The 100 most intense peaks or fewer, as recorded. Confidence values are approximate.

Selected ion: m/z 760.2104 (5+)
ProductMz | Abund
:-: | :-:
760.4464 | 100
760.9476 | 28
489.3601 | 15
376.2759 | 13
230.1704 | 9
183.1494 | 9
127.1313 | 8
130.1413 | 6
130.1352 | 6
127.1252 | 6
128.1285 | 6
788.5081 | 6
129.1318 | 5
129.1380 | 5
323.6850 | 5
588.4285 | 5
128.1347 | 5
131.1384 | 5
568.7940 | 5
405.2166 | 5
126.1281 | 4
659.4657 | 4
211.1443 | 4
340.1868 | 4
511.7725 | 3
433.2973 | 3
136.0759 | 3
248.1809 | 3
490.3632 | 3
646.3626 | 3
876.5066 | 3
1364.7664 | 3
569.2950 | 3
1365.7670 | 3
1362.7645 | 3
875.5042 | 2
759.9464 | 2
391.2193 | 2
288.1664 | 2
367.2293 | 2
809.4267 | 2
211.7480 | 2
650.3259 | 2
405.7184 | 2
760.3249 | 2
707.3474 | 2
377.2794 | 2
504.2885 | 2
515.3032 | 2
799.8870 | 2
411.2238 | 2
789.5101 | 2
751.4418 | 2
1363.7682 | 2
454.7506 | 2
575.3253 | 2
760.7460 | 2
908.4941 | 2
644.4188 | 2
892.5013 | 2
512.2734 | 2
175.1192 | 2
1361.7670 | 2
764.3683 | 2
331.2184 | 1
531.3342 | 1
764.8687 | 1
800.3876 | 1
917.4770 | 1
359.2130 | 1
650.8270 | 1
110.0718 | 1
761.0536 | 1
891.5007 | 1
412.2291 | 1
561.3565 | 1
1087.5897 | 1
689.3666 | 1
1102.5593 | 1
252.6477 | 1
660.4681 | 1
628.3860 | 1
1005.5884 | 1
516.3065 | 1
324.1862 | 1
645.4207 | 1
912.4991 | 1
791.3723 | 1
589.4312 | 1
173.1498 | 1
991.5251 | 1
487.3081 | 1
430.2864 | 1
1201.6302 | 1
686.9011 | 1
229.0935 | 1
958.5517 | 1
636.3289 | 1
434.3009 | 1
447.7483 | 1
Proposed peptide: (+229.16)-HHAAYVNNYNNAVK(+229.16)DTDLDGQPIEAVIK(+229.16) (99%)
Mods: a TMT 6/10/11-plex tag on the N-terminus, a TMT 6/10/11-plex tag on K14 and a TMT 6/10/11-plex tag on K28
Formula: C160[13C]12H269N42[15N]3O51
Intensity explained: 50%
Bonds covered: 17 of 27
Protein: Superoxide dismutase [Fe] (sodB, P18655)
Taxon: Synechococcus elongatus
Observed mass: 3796.016 Da
Order not fixed by the main ion series: V13-I23
Ion assignments:
ion	m/z
Imm-H	110.0718
reporter	126.1281
reporter	127.1252
reporter	127.1313
reporter	128.1285
reporter	128.1347
reporter	129.1318
reporter	129.1380
reporter	130.1352
reporter	130.1413
reporter	131.1384
Imm-Y	136.0759
PI-CO internal	183.1494
PI internal	211.1443
NN internal	229.0935
intact tag	230.1704
b2(2+)	252.6477
b3(2+)	288.1664
b4(2+)	323.6850
b4(2+) isotope	324.1862
PIE internal	340.1868
b1	367.2293
y1	376.2759
y1 isotope	377.2794
b5(2+)	405.2166
b5(2+) isotope	405.7184
PIEA internal	411.2238
b6(2+)	454.7506
y2	489.3601
y2 isotope	490.3632
b2	504.2885
b7(2+)	511.7725
b7(2+) isotope	512.2734
b8(2+)	568.7940
b8(2+) isotope	569.2950
b3	575.3253
y3	588.4285
y3 isotope	589.4312
b4	646.3626
b9(2+)	650.3259
b9(2+) isotope	650.8270
y4	659.4657
y4 isotope	660.4681
K(+229.16)DTD internal	689.3666
b10(2+)	707.3474
b11(2+)	764.3683
b11(2+) isotope	764.8687
y5	788.5081
y5 isotope	789.5101
b12-NH3(2+)	791.3723
b12(2+)	799.8870
b12(2+) isotope	800.3876
b5	809.4267
b6	908.4941

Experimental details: The sample was prepared from Synechococcus elongatus PCC 7942 = FACHB-805. Experimental condition: strain: PCC 7942. Digestion was done with trypsin. Source instrument: Q Exactive HF.